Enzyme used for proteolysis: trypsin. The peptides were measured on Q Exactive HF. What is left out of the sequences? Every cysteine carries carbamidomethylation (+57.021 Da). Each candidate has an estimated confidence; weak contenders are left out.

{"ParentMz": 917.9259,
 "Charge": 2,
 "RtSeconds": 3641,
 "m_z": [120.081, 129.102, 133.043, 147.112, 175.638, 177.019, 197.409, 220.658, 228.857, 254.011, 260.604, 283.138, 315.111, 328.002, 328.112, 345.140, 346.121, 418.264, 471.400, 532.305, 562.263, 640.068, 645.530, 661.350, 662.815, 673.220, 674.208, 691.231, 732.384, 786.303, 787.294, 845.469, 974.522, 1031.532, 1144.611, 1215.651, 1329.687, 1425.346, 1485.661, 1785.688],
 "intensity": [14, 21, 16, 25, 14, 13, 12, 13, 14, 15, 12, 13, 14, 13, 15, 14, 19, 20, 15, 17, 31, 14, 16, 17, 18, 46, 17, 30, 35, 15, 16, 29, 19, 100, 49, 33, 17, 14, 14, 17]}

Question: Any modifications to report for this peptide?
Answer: Nope.

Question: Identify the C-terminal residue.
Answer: The residue is lysine (K).

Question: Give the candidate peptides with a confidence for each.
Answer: EDTCNALGELAENTGIK
Confidence: very high, 99%

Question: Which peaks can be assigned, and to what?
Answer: {"y1-H2O": 129.102, "imm(C(cam))": 133.043, "y1": 147.112, "b3-H2O": 328.112, "int(ENT)": 345.140, "b3": 346.121, "y4": 418.264, "y5": 532.305, "y6": 661.350, "b6-H2O": 673.220, "b6-NH3": 674.208, "b6": 691.231, "y7": 732.384, "b7-H2O": 786.303, "b7-NH3": 787.294, "y8": 845.469, "y10": 1031.532, "y11": 1144.611, "y12": 1215.651, "y13": 1329.687}